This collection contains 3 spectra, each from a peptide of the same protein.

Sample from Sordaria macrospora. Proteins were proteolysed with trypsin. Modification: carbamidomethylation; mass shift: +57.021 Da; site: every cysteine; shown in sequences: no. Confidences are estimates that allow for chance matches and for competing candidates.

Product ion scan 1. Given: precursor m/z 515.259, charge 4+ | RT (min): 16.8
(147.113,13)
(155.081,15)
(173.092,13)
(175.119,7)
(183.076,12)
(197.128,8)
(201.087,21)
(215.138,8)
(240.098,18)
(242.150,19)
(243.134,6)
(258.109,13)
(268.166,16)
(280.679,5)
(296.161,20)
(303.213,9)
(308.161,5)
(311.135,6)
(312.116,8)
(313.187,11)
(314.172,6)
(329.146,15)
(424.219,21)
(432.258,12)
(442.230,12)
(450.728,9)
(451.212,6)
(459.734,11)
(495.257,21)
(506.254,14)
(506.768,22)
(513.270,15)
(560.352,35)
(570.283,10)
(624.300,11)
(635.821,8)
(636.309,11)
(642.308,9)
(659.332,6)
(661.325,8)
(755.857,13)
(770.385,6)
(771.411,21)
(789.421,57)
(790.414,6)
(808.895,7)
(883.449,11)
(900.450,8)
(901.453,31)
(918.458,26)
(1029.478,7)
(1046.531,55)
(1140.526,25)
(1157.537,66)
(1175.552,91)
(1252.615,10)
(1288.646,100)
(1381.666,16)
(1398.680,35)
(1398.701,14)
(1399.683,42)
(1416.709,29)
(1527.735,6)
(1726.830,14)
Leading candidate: EAIQAEQLEQEGGDKREK, probability 99%
Assigned peaks: 147.113 y1 | 432.258 y3 | 560.352 y4 | 280.679 y4^2 | 789.421 y7 | 918.458 y8 | 459.734 y8^2 | 1046.531 y9 | 1175.552 y10 | 1288.646 y11 | 1416.709 y12 | 808.895 y14^2 | 201.087 b2 | 314.172 b3 | 442.230 b4 | 513.270 b5 | 642.308 b6 | 883.449 b8 | 771.411 y7-18 | 900.450 y8-18 | 450.728 y8-18^2 | 1157.537 y10-18 | 635.821 y11-18^2 | 636.309 y11-17^2 | 1398.701 y12-18 | 1399.683 y12-17 | 1527.735 y13-18 | 1726.830 y15-18 | 183.076 b2-18 | 296.161 b3-18 | 424.219 b4-18 | 495.257 b5-18 | 624.300 b6-18 | 173.092 a2 | 215.138 internal-LE-28 | 240.098 internal-EQ-18 | 242.150 internal-IQ | 243.134 internal-LE | 258.109 internal-EQ | 311.135 internal-QAE-18 | 313.187 internal-AIQ | 329.146 internal-QAE

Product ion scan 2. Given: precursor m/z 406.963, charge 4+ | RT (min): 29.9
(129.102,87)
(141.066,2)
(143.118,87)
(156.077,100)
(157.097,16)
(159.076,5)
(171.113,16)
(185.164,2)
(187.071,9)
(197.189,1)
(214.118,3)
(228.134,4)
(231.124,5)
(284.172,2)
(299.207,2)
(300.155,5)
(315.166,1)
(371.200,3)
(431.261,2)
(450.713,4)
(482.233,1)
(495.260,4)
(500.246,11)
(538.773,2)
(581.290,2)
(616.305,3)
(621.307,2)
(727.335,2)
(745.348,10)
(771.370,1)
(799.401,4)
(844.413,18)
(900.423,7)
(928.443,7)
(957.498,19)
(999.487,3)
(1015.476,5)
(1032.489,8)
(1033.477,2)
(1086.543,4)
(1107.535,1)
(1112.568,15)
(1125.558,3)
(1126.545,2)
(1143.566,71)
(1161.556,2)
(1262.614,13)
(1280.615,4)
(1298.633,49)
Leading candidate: GLGVGELVERDESKH, probability 99%
Assigned peaks: 156.077 y1 | 284.172 y2 | 371.200 y3 | 500.246 y4 | 771.370 y6 | 900.423 y7 | 450.713 y7^2 | 999.487 y8 | 1112.568 y9 | 621.307 y10^2 | 1298.633 y11 | 171.113 b2 | 228.134 b3 | 482.233 y4-18 | 1280.615 y11-18 | 495.260 b6-18 | 143.118 a2 | 129.102 internal-GV-28 | 157.097 internal-GV | 159.076 internal-GE-28 | 187.071 internal-GE | 214.118 internal-GVG | 300.155 internal-GEL

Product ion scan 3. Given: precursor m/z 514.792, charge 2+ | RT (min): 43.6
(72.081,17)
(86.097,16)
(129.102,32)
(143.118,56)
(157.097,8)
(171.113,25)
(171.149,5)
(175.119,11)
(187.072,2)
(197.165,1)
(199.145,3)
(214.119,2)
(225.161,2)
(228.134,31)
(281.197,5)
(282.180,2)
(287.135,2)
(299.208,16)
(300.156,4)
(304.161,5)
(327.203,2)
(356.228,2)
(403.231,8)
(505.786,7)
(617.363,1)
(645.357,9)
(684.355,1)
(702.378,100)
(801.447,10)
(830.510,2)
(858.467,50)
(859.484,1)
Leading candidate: GLGVGELVER, probability 99%
Assigned peaks: 175.119 y1 | 304.161 y2 | 403.231 y3 | 645.357 y5 | 702.378 y6 | 801.447 y7 | 858.467 y8 | 171.113 b2 | 228.134 b3 | 327.203 b4 | 287.135 y2-17 | 143.118 a2 | 299.208 a4 | 505.786 prec-18^2 | 129.102 internal-GV-28 | 157.097 internal-GV | 187.072 internal-GE | 214.119 internal-GVG | 300.156 internal-GEL | 72.081 imm. V | 86.097 imm. L/I

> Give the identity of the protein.
N-acetyltransferase domain-containing protein (SMACR_05534, A0A8S8ZZ98).

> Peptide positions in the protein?
EAIQAEQLEQEGGDKREK (166-183), GLGVGELVER (229-238), GLGVGELVERDESKH (229-243).

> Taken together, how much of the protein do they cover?
Residue count: 33 covered of 243 total (14%).